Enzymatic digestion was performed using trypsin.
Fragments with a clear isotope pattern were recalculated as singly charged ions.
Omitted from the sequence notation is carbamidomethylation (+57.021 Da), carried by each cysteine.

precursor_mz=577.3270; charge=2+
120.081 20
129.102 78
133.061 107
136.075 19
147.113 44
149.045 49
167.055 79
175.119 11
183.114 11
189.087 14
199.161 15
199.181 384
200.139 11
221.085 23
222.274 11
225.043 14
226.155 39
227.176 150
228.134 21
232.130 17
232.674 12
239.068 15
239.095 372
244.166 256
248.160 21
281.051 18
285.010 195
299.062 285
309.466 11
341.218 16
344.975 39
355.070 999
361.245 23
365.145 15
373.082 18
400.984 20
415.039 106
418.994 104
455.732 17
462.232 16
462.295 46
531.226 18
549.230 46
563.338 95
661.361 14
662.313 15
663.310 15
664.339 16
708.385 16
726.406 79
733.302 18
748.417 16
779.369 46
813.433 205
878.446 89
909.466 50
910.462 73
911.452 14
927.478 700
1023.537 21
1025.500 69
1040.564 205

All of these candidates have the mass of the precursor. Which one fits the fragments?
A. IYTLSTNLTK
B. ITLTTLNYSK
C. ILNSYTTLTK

Which one? C, ILNSYTTLTK. Match counts for b and y ions: 4 for A, 2 for B and 11 for C.

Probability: 0.99
Peak identities: 129.102 -> y1-18, 136.075 -> imm. Y, 147.113 -> y1, 199.181 -> a2, 227.176 -> b2, 248.160 -> y2, 341.218 -> b3, 361.245 -> y3, 365.145 -> int NSY, 455.732 -> y8-17(2+), 462.295 -> y4, 563.338 -> y5, 708.385 -> y6-18, 726.406 -> y6, 813.433 -> y7, 909.466 -> y8-18, 910.462 -> y8-17, 927.478 -> y8, 1023.537 -> y9-17, 1040.564 -> y9